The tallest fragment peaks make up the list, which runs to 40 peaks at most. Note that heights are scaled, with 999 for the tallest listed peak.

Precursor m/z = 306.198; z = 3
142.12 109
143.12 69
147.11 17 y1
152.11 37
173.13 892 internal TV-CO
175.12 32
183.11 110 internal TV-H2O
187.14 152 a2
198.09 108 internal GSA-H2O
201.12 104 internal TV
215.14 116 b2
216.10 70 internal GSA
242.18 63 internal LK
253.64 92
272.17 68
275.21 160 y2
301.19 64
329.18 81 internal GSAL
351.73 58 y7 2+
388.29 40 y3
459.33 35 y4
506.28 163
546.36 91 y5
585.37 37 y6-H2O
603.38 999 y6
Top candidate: LTVGSALKK (almost certain)
Molecular formula: C41H77N11O12; Calculated monoisotopic mass: 915.5753 Da; Explained intensity: 83%; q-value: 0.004; Neutral mass: 915.572 Da; Residues whose order the peaks leave open: L1-T2

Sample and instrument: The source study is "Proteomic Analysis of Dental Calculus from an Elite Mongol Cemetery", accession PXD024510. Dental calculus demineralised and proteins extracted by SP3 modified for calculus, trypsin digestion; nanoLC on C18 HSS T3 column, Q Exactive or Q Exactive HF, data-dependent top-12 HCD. Sample conditions: organism: Homo sapiens; material: dental calculus (archaeological); extract: SP3 protein extraction, trypsin digest. For digestion, trypsin was used.